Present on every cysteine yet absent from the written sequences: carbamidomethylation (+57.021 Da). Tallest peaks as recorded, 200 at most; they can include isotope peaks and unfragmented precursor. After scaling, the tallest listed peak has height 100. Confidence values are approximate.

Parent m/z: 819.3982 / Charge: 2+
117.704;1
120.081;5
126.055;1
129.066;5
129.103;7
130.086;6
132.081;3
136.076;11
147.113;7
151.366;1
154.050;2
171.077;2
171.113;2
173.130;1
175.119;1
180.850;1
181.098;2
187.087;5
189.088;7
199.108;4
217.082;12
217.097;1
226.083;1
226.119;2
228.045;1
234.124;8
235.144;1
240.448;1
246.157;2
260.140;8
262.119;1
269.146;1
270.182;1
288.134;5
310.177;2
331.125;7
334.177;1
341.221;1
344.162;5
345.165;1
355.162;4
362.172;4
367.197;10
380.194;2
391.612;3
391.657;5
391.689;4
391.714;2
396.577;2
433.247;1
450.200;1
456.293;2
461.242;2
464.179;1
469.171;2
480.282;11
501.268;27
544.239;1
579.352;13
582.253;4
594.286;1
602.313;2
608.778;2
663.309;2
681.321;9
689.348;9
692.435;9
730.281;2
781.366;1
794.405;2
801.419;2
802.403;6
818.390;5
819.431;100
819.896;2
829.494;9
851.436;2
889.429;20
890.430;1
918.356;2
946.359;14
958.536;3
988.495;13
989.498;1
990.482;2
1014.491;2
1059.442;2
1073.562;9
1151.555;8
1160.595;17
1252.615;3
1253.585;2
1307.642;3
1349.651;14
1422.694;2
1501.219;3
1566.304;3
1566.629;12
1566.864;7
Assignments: 1160.595 y10, 946.359 b8, 579.352 y5, 217.082 b2, 136.076 Y immonium, 480.282 y4, 367.197 y3, 692.435 y6, 1073.562 y9, 829.494 y7, 129.103 y1-H2O, 189.088 a2, 331.125 b3, 147.113 y1, 130.086 y1-NH3, 120.081 F immonium, 958.536 y8, 380.194 int. EHI, 310.177 y2, 1059.442 b9, 469.171 int. SDEH, 1253.585 b11-H2O, 918.356 a8, 464.179 int. NFSD, 334.177 int. LGY, 433.247 int. VLGY, 270.182 int. VLG
Ranking:
  SENFSDEHIVLGYK	99%
Calculated mass: 1636.7733 Da | Error: +5.2 ppm | Explained intensity: 32% | Bonds covered: 12 of 13 | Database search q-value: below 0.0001 | Order not shown by the fragments: S1-E2
Probably mixed in: TWPTYVAESTPQEK (2+, m/z 818.90): 288.134 b2, 501.268 y4, 602.313 y5, 689.348 y6, 818.390 y7, 889.429 y8, 988.495 y9, 1151.555 y10, 1349.651 y12

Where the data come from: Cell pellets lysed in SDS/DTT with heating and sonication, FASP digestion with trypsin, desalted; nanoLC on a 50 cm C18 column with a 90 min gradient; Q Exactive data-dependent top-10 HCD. Experimental condition: organism: Treponema phagedenis; material: cell pellet. Enzyme used for proteolysis: trypsin. The data come from Q Exactive.